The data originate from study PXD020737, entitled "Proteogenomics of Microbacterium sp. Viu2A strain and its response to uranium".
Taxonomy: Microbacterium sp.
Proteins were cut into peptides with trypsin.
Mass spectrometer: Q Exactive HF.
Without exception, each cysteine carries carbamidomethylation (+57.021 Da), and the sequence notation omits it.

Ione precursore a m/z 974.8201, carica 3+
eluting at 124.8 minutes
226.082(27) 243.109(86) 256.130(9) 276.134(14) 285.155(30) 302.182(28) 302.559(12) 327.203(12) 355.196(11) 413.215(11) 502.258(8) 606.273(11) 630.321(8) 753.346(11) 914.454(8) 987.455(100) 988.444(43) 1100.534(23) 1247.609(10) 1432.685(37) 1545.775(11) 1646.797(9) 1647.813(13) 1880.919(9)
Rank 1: AVNQPSAVFQSFTIGQFLPHFSGEEGK
Match confidence: 90%
Modified residues: none; Explained intensity: 75%; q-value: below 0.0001; Residues the ladder does not order: A1-N3, P5-Q10, S11-F12, G15-Q16, P19-H20, S22-K27
Interpreted peaks: y6 at 606.273, y7 at 753.346, y9 at 987.455, y10 at 1100.534, y11 at 1247.609, y13 at 1432.685, y14 at 1545.775, y15 at 1646.797, y17 at 1880.919, b3 at 285.155, b4 at 413.215, internal-NQ at 243.109, internal-PSA at 256.130, internal-FQ at 276.134, internal-PSAV at 355.196, internal-PSAVFQ at 630.321, y15 isotope at 1647.813